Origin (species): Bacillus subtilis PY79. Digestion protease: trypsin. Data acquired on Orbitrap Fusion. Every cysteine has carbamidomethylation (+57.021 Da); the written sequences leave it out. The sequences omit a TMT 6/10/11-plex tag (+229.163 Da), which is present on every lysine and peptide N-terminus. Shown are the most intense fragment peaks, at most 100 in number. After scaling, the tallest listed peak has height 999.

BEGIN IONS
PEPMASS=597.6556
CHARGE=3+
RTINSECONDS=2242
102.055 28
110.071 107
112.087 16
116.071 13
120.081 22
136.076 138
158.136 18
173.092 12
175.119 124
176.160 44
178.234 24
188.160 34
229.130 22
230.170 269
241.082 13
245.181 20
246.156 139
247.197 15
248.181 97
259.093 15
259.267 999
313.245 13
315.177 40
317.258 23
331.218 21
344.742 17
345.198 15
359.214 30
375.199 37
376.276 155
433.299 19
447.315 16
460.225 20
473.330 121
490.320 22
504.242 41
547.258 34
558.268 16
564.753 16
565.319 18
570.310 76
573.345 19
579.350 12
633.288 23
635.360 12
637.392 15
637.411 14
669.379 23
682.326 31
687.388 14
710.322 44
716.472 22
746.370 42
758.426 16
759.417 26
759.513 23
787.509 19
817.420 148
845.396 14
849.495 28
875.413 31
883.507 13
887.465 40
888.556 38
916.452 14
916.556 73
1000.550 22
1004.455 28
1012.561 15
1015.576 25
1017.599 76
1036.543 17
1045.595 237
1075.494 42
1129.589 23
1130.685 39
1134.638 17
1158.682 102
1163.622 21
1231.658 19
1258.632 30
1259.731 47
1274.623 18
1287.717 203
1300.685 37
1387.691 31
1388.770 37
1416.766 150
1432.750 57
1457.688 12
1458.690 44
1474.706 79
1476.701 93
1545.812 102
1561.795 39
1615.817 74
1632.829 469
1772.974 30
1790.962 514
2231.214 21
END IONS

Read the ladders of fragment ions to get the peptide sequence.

A precursor at m/z 597.6556 with charge 3+ means a neutral mass of 1789.945 Da.

y ladder as read from the C-terminus, with water plus a proton (19.018) as the base:
y1 175.119: +156.101 = R
y2 246.156: +71.037 = A
y3 375.199: +129.043 = E
y4 504.242: +129.043 = E
y5 633.288: +129.046 = E
y6 746.370: +113.082 = L/I
y7 875.413: +129.043 = E
y8 1004.455: +129.042 = E
y9 1075.494: +71.039 = A
y10 1432.750: +357.256 = K(+229.16)
MH+ - last y ion: 358.20 = E with the terminal +229.16

b series (read from the N-terminus; start 1.007, a proton):
b1 359.214: +358.207 = E with the terminal +229.16
b2 716.472: +357.258 = K(+229.16)
b3 787.509: +71.037 = A
b4 916.556: +129.047 = E
b5 1045.595: +129.039 = E
b6 1158.682: +113.087 = L/I
b7 1287.717: +129.035 = E
b8 1416.766: +129.049 = E
b9 1545.812: +129.046 = E
Delta mass, final b ion to full peptide (MH+ minus water): 227.13 = a gap that could be A + R, or L/I + N, or Q + V

So the match is EKAEEIEEEAR, and its mass works out to 1789.946 Da. These steps cannot tell L from I.

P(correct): 0.99
Assigned peaks:
102.06	immonium E
112.09	immonium R-17
175.12	y1
229.13	y2-17
230.17	intact tag
246.16	y2
331.22	a1
359.21	b1
375.20	y3
504.24	y4
633.29	y5
635.36	b7-18^2
687.39	KAEE internal
716.47	b2
746.37	y6
759.51	a3
787.51	b3
875.41	y7
888.56	a4
916.56	b4
1004.46	y8
1017.60	a5
1045.60	b5
1075.49	y9
1130.69	a6
1158.68	b6
1259.73	a7
1287.72	b7
1388.77	a8
1416.77	b8
1432.75	y10
1545.81	b9
1790.96	p